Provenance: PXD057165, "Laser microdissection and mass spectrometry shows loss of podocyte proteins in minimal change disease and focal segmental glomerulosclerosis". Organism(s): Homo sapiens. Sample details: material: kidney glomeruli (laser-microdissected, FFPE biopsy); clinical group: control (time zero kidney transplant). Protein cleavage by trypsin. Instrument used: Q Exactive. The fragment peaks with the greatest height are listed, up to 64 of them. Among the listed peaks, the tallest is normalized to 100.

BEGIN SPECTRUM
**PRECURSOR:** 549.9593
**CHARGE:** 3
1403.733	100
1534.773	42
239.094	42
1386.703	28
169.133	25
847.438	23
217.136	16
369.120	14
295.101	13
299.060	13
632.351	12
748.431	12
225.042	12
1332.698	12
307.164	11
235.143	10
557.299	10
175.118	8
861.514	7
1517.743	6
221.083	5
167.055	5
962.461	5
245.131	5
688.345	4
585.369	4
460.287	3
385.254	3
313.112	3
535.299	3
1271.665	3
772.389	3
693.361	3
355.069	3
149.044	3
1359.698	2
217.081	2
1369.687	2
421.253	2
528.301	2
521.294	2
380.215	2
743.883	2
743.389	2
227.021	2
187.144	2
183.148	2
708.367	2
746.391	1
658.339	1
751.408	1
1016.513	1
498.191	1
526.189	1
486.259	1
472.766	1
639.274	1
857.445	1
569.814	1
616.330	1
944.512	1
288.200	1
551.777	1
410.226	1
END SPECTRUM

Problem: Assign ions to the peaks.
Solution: 175.12 (y1), 421.25 (y3), 535.30 (y4), 632.35 (y5), 746.39 (y6), 847.44 (y7), 962.46 (y8), 616.33 (y10^2), 1332.70 (y11), 1403.73 (y12), 1534.77 (y13), 245.13 (b2), 1016.51 (b9), 658.34 (y11-NH3^2), 1386.70 (y12-NH3), 693.36 (y12-H2O^2), 1517.74 (y13-NH3), 217.14 (a2), 217.08 (int N[+0.9840]T)

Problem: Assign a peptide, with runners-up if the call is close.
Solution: LMATLRN[+0.9840]TNPNFVR, probability 0.98

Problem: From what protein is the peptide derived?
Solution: Myosin-10 (MYH10, P35580), residues 664 to 677; it is shared, with other genes numbering 1.

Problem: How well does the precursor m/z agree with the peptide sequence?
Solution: The m/z calculates to 549.9594, so the error is -0.1 ppm.

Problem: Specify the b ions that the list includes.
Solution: b2 and b9.

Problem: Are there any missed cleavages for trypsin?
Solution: Number missed: 1, directly after R6.